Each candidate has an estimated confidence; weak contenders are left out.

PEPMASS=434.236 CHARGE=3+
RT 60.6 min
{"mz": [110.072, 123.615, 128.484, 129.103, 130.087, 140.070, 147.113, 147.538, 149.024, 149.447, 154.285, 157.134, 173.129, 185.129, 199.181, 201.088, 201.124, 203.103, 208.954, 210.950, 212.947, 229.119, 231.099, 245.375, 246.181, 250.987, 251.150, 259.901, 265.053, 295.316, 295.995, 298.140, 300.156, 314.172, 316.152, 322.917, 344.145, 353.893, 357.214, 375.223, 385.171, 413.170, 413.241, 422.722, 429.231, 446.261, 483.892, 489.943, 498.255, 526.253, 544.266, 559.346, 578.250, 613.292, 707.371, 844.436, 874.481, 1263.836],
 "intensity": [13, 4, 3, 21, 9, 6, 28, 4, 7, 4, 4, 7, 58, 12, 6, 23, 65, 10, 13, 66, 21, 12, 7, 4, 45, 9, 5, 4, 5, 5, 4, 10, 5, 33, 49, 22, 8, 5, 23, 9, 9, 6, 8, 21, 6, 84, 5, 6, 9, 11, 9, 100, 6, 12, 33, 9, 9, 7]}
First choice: DLN(deam)LDGIIAEVK
Certainty: highly likely, 90%
Elemental formula: C57H97N13O21; Theoretical neutral mass: 1299.6922 Da; Intensity explained: 55%; Protein: Keratin, type II cuticular Hb4 (KRT84, Q9NSB2); Taxon: Homo sapiens; Residues the ladder does not order: D1-L2, L4-I7
Annotation: {"559.346": "y(5)+", "446.261": "y(4)+", "201.124": "a(2)+", "316.152": "a(3)+", "246.181": "y(2)+", "314.172": "IAE internal", "147.113": "y(1)+", "357.214": "y(3)-H2O+", "201.088": "AE internal", "129.103": "y(1)-H2O+", "229.119": "b(2)+", "185.129": "IA internal", "375.223": "y(3)+", "130.087": "y(1)-NH3+", "413.241": "IAEV internal", "344.145": "b(3)+", "157.134": "IA-CO internal", "429.231": "y(4)-NH3+", "300.156": "AEV internal"}

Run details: The sample material stems from Homo sapiens. The digesting enzyme was trypsin. Frag. method: HCD.